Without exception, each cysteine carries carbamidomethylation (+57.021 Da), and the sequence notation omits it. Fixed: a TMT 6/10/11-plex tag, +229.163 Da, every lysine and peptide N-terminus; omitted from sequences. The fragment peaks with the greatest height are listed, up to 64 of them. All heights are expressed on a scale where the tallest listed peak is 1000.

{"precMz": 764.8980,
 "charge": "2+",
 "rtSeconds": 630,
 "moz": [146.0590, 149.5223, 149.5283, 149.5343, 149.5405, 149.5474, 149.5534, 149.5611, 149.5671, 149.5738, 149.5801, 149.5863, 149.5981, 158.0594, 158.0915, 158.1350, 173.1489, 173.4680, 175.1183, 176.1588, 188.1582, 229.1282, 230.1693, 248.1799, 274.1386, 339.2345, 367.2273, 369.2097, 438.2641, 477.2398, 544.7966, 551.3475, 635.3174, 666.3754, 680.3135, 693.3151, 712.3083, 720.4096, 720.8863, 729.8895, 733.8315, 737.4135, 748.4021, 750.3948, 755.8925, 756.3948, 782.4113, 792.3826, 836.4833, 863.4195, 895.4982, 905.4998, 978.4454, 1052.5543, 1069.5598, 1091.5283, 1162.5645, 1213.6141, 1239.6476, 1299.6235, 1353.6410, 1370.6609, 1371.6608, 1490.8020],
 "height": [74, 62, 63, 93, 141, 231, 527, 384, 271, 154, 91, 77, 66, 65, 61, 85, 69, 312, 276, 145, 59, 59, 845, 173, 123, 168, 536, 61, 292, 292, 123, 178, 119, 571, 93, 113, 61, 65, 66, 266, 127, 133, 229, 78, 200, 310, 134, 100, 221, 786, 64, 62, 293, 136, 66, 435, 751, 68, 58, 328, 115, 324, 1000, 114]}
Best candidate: HALDAVSEGSSAR (firm, 99%)
Modified residues: only the fixed ones; Backbone bonds with an ion: 8 of 12; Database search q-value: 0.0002; Source protein: Enoyl reductase (ER) domain-containing protein (CTHT_0017840, G0S2N2); Species: Chaetomium thermophilum; Precursor neutral mass: 1527.781 Da; Residues the ladder does not order: S7-E8, G9-A12
Ion assignments:
| m/z | ion |
|---|---|
| 158.0915 | y1-NH3 |
| 175.1183 | y1 |
| 229.1282 | y2-NH3 |
| 230.1693 | cleaved tag |
| 339.2345 | a1 |
| 367.2273 | b1 |
| 438.2641 | b2 |
| 477.2398 | y5 |
| 551.3475 | b3 |
| 666.3754 | b4 |
| 693.3151 | y7 |
| 737.4135 | b5 |
| 755.8925 | prec-H2O²⁺ |
| 756.3948 | prec-H2O²⁺ 13C |
| 792.3826 | y8 |
| 836.4833 | b6 |
| 863.4195 | y9 |
| 905.4998 | b7-H2O |
| 978.4454 | y10 |
| 1052.5543 | b8 |
| 1091.5283 | y11 |
| 1162.5645 | y12 |

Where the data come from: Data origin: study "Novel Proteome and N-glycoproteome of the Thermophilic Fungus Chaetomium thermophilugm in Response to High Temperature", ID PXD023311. The material is from Thermochaetoides thermophila. Sample conditions: strain: CGMCC 3.17990; material: mycelium; medium: CCM medium; time: 3 days growth; temperature: 30, 50 and 55 °C mixed in one TMT set; fraction: 10. The digest was prepared with trypsin. Spectra from Q Exactive Plus, fragmentation method HCD.